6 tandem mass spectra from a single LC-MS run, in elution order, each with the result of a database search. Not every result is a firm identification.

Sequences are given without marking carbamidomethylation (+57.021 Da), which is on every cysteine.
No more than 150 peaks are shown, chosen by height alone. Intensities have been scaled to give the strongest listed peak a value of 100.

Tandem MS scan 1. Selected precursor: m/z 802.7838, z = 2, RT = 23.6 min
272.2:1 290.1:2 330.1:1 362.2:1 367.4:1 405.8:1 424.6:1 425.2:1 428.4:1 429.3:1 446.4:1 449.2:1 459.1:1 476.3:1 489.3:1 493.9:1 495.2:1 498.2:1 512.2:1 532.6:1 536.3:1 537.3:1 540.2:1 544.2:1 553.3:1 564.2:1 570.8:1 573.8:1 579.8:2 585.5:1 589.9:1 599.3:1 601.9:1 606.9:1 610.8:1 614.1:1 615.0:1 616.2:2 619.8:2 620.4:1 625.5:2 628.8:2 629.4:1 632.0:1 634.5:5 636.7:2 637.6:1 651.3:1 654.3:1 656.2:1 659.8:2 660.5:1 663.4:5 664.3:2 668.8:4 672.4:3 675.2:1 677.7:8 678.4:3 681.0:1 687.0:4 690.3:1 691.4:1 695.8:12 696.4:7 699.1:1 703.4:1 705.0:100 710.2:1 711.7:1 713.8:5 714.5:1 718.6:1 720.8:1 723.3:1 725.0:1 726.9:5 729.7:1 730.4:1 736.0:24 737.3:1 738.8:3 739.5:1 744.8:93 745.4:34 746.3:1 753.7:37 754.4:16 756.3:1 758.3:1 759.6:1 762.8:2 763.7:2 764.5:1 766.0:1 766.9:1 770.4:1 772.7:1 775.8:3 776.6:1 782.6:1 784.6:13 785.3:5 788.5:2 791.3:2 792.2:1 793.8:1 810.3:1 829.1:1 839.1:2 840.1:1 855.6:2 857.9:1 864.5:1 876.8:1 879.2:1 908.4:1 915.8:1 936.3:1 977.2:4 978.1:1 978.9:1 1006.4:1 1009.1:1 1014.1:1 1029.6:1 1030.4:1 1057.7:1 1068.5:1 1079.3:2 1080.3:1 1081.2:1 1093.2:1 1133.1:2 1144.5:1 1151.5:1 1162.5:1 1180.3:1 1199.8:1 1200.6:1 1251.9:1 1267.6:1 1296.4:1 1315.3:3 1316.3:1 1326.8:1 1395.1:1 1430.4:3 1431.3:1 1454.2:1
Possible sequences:
1. SYSSSS[Phospho]SS[Phospho]PERDR (confidence 35%)
2. SYSSSSS[Phospho]S[Phospho]PERDR (confidence 30%)
3. SYSS[Phospho]SSSS[Phospho]PERDR (confidence 10%)
4. SYSSS[Phospho]SSS[Phospho]PERDR (confidence 5%)
Fragment matches under the best match:
* 628.8 = y11-H3PO4^2
* 634.5 = y10^2
* 668.8 = y11-H2O^2
* 672.4 = y5
* 677.7 = y11^2
* 753.7 = precursor-H3PO4^2
* 839.1 = y6
* 840.1 = y6 isotope
* 1315.3 = b11
* 1316.3 = b11 isotope
* 1430.4 = b12
* 1431.3 = b12 isotope

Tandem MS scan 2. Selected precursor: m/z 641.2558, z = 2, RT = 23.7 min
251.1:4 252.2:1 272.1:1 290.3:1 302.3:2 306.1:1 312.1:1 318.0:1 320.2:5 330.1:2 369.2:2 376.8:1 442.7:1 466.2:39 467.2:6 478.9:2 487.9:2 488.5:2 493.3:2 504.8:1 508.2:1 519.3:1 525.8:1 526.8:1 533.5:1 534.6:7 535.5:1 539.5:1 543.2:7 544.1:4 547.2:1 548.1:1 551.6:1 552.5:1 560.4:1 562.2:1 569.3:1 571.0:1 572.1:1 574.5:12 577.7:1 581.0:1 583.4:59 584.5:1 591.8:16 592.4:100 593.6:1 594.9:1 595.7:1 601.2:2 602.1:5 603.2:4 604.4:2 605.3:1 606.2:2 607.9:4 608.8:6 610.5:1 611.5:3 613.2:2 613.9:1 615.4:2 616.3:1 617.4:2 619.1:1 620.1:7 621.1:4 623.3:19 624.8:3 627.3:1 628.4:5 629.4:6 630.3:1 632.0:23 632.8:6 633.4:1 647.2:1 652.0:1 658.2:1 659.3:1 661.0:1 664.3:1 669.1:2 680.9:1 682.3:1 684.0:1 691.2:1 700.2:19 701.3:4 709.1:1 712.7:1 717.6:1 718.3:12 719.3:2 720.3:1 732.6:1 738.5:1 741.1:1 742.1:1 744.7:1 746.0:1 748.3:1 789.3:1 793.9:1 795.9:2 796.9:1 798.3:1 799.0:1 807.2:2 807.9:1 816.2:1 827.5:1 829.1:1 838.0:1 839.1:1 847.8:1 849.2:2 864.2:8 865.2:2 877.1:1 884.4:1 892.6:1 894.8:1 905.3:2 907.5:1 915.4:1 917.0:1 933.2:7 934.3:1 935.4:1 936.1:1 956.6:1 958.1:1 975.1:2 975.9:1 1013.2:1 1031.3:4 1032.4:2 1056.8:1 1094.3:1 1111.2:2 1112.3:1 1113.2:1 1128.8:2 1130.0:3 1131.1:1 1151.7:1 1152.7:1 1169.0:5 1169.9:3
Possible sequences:
1. HLS[Phospho]GSSS[Phospho]PPPR (confidence 90%)
Residues whose order the peaks leave open: H1-L2, G4-S7, P8-R11
Fragment matches:
* 251.1 = b2
* 320.2 = b3-H3PO4
* 466.2 = y4
* 592.4 = precursor-H3PO4^2
* 632.0 = precursor-H2O^2
* 718.3 = b7-H3PO4
* 719.3 = b7-H3PO4 isotope
* 864.2 = y8
* 865.2 = y8 isotope
* 933.2 = y9-H3PO4
* 934.3 = y9-H3PO4 isotope
* 1031.3 = y9
* 1032.4 = y9 isotope

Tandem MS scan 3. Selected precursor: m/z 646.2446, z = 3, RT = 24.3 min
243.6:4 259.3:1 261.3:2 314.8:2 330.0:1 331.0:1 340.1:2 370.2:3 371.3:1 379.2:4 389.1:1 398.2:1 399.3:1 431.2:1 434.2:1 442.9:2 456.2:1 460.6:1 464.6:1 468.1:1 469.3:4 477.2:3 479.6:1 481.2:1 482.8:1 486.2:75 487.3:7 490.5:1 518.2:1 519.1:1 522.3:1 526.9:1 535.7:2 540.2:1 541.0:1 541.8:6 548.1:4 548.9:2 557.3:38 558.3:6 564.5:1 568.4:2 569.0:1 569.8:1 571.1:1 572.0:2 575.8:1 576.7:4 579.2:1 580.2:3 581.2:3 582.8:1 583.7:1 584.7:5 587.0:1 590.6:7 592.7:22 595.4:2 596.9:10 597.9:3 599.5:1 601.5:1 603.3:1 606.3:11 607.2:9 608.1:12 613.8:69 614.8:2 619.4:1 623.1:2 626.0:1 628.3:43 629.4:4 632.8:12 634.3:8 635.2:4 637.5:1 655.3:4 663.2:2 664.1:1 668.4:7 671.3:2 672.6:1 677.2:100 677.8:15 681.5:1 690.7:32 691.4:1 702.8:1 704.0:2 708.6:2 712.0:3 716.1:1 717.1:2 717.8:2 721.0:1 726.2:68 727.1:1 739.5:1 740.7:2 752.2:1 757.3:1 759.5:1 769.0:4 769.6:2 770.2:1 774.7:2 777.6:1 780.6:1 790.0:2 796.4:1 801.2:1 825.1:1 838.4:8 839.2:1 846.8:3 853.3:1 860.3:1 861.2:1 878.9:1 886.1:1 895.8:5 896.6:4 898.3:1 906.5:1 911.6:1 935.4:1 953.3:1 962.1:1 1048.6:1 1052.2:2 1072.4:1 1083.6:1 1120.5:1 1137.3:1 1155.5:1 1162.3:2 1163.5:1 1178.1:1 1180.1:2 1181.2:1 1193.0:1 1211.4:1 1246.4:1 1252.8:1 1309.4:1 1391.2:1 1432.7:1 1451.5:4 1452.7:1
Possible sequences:
1. S[Phospho]KGDSDVS[Phospho]DEEAAPQNK (confidence 60%)
2. SKGDS[Phospho]DVS[Phospho]DEEAAPQNK (confidence 35%)
Fragment matches under the best match:
* 243.6 = y4^2
* 314.8 = y6^2
* 370.2 = b4-H3PO4
* 371.3 = b4-H3PO4 isotope
* 379.2 = y7^2
* 477.2 = b9-H3PO4^2
* 486.2 = y4
* 487.3 = y4 isotope
* 535.7 = y10-H3PO4^2
* 541.8 = b10-H3PO4^2
* 557.3 = y5
* 558.3 = y5 isotope
* 606.3 = b11-H3PO4^2
* 613.8 = precursor-H3PO4^3
* 628.3 = y6
* 629.4 = y6 isotope
* 634.3 = y11^2
* 655.3 = b11^2
* 677.2 = b13-H3PO4^2
* 690.7 = b12^2
* 726.2 = b13^2
* 838.4 = b8-H3PO4 or b15^2
* 846.8 = b16-H3PO4^2
* 895.8 = b16^2
* 1451.5 = b13

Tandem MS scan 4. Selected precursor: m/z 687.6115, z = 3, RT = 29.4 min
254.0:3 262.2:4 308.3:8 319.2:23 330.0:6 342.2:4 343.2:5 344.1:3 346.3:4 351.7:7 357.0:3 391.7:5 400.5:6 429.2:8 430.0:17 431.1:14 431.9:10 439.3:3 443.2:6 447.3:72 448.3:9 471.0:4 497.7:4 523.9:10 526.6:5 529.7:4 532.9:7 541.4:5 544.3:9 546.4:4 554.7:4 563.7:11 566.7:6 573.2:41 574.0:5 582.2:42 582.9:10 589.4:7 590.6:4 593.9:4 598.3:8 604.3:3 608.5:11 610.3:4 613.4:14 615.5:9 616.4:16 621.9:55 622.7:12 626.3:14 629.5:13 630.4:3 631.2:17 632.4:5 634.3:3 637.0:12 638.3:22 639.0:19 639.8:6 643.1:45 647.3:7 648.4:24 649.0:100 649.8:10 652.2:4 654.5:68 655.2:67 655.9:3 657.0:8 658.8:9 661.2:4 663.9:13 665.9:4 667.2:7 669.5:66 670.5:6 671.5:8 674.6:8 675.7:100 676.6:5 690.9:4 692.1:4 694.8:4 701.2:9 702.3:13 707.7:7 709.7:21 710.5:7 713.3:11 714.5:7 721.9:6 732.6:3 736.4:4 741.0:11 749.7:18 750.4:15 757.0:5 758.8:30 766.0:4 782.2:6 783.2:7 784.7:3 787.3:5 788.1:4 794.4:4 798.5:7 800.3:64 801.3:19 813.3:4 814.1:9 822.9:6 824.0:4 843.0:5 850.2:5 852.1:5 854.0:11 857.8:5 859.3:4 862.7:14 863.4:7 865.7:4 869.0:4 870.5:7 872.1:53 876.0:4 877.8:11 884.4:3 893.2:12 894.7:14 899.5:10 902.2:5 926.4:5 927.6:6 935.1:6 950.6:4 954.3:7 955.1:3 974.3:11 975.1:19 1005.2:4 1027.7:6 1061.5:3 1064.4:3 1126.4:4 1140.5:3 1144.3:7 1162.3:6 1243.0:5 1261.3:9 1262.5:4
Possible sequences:
1. EKGYAT[Phospho]DESTVSS[Phospho]VQGSR (confidence 55%)
2. EKGYATDES[Phospho]TVSS[Phospho]VQGSR (confidence 15%)
3. EKGYAT[Phospho]DESTVS[Phospho]SVQGSR (confidence 10%)
4. EKGY[Phospho]ATDESTVSS[Phospho]VQGSR (confidence 10%)
Fragment matches under the best match:
* 262.2 = y2
* 319.2 = y3
* 447.3 = y4
* 448.3 = y4 isotope
* 532.9 = b10-H3PO4^2
* 544.3 = y10^2
* 546.4 = y5
* 582.2 = b10^2 or b11-H3PO4^2
* 615.5 = y6-H3PO4
* 631.2 = b11^2
* 655.2 = precursor-H3PO4^3
* 702.3 = y7-H3PO4 or a6
* 713.3 = y6
* 800.3 = y7
* 801.3 = y7 isotope
* 822.9 = b15-H3PO4^2
* 872.1 = b15^2
* 899.5 = y8
* 974.3 = b8
* 1061.5 = b9

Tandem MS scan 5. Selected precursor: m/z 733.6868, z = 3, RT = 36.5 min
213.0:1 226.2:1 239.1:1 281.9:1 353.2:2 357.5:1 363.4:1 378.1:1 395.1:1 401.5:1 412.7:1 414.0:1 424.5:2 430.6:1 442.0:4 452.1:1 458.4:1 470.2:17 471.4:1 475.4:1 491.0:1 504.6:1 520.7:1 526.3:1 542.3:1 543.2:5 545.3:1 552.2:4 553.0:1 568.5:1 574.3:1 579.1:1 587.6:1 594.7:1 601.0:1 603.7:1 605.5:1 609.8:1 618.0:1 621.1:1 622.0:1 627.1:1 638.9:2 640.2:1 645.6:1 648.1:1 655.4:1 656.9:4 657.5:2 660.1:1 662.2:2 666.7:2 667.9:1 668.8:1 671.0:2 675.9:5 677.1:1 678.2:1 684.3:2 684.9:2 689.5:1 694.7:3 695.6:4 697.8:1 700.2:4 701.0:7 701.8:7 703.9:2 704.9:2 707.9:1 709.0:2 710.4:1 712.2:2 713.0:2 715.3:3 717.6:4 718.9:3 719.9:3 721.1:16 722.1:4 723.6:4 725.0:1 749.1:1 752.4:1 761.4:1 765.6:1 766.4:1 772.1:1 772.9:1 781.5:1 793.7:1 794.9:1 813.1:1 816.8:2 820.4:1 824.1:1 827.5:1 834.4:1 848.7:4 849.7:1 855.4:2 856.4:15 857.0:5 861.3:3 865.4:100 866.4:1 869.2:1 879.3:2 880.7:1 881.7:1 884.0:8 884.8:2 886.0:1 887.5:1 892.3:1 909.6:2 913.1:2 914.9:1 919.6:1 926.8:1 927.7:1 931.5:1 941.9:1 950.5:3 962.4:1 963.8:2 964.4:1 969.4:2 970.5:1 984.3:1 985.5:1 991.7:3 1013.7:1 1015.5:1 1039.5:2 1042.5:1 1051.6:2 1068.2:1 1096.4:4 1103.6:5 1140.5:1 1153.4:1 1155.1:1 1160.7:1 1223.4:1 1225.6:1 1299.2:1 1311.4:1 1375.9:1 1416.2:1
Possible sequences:
1. AVEGIPAQDSQPENTSAELSR (confidence 90%)
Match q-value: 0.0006
Residues whose order the peaks leave open: A1-I5, P6-Q8, D9-Q11, P12-N14, S16-A17, E18-R21
Fragment matches:
* 470.2 = b5
* 543.2 = y10-H2O^2
* 552.2 = y10^2
* 662.2 = y6
* 717.6 = y13^2
* 718.9 = b14^2
* 848.7 = b17^2
* 856.4 = y16-H2O^2
* 865.4 = y16^2
* 1096.4 = b11
* 1103.6 = y10

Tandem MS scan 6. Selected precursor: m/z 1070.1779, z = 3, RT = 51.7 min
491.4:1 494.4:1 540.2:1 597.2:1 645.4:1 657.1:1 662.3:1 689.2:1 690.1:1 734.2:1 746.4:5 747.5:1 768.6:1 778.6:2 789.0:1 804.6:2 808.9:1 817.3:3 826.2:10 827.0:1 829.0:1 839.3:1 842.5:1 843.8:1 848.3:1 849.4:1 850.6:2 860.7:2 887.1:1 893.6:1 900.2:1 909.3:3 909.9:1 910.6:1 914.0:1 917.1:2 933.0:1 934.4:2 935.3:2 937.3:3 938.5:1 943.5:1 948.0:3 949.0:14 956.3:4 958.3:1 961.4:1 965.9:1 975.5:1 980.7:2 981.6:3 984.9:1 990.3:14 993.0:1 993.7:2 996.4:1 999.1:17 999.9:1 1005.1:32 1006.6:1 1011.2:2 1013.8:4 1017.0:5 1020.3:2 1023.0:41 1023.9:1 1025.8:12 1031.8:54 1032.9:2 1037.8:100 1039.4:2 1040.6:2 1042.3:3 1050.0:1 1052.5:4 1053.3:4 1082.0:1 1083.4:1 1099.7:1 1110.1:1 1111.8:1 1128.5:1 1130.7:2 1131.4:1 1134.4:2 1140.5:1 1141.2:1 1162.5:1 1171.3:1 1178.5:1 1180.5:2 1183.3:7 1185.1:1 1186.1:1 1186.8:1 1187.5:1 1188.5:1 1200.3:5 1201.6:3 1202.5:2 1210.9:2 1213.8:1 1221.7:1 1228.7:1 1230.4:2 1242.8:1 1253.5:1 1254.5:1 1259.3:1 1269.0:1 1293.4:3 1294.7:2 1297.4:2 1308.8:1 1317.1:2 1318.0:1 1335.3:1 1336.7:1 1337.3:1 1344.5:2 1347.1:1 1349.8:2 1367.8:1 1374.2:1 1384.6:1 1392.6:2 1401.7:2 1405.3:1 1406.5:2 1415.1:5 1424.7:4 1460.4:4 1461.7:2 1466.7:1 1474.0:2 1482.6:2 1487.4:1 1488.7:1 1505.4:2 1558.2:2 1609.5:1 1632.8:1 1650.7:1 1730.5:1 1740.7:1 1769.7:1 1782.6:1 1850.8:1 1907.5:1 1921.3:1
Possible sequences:
1. VALDVLNERTS[Phospho]LS[Phospho]PESHPIEDGITLSQK (confidence 60%)
2. VALDVLNERT[Phospho]SLS[Phospho]PESHPIEDGITLSQK (confidence 25%)
Fragment matches under the best match:
* 746.4 = y7
* 747.5 = y7 isotope
* 826.2 = y15^2
* 909.3 = y16^2
* 956.3 = b17-H3PO4^2
* 990.3 = y9
* 1005.1 = b17^2
* 1037.8 = precursor-H3PO4^3
* 1180.5 = b11-H3PO4
* 1183.3 = b21-H3PO4^2
* 1293.4 = b12-H3PO4
* 1415.1 = b25-H2O^2
* 1424.7 = y13
* 1460.4 = b13-H3PO4
* 1482.6 = b27-H3PO4^2

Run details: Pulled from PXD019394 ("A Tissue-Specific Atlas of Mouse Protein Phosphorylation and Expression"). The analysed material came from Mus musculus. Part of a tissue atlas of mouse protein expression and phosphorylation across nine tissues. These runs hold brain protein expression profiled by GeLC-MS, with 12 gel slices, and testis phosphoproteome profiled by SCX fractionation and IMAC enrichment, with 12 fractions each injected twice. Recorded for this sample: run type: fraction series; material: testis; extract: phosphopeptides, SCX-IMAC enrichment; fraction: 6. The proteins underwent trypsin digestion. Fragmentation: CID; instrument: LTQ Orbitrap. Low-resolution MS/MS; allow 0.5 m/z on fragment masses.